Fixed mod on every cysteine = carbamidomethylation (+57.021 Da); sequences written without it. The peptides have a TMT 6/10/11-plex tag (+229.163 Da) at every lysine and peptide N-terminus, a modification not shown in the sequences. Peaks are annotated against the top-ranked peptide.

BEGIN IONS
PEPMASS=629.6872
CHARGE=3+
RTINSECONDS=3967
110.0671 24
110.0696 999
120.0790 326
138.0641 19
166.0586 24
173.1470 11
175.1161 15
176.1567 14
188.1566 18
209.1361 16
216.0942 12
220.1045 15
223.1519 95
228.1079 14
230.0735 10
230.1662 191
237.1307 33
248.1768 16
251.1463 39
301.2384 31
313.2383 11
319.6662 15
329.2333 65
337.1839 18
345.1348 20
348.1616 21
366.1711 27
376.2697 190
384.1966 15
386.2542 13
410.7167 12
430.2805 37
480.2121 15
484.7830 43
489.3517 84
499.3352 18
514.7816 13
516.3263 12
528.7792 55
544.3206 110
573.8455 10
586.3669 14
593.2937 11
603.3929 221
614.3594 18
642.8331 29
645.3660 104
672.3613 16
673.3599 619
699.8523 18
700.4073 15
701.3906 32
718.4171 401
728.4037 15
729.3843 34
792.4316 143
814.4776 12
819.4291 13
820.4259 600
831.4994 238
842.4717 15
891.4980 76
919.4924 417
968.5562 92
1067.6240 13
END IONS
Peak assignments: 110.07 immonium H, 120.08 immonium F, 209.14 internal VH-CO, 216.09 internal TN, 223.15 internal HI-CO, 230.07 internal N[Deamidated]N, 230.17 intact tag, 237.13 internal VH, 251.15 internal HI, 301.24 a1, 329.23 b1, 345.13 internal TNE, 366.17 internal HIN[Deamidated], 376.27 y1, 384.20 internal FVH, 430.28 b2, 480.21 internal HIN[Deamidated]N, 484.78 y6^2, 489.35 y2, 516.33 a3, 528.78 b7^2, 544.32 b3, 586.37 y3-NH3, 603.39 y3, 642.83 b9^2, 645.37 a4, 673.36 b4, 699.85 b10^2, 700.41 y4-H2O, 701.39 y4-NH3, 718.42 y4, 729.38 y10^2, 792.43 a5, 814.48 y5-NH3, 820.43 b5, 831.50 y5, 891.50 a6, 919.49 b6, 968.56 y6, 1067.62 y7
Interpretation: VTNEFVHIN[Deamidated]NLK [confident]
Chemical formula: C80[13C]8H141N19[15N]2O24; Theoretical neutral mass: 1886.0667 Da; Bond coverage: 11 of 11; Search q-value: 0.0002; Protein match: Serine/threonine-protein phosphatase 6 catalytic subunit (Ppp6c, Q9CQR6); Residues: 220-231; Organism: Mus musculus; Precursor neutral mass: 1886.040 Da; Order taken from the database: none

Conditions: The specimen is from Mus musculus. Sample details: run type: fraction series; material: striatum; mixed conditions: vehicle + L-dopa and sitagliptin + L-dopa; fraction: fraction 03. Digestion enzyme: trypsin. The mass spectrometer used was Orbitrap Exploris 240, with HCD as the fragmentation method.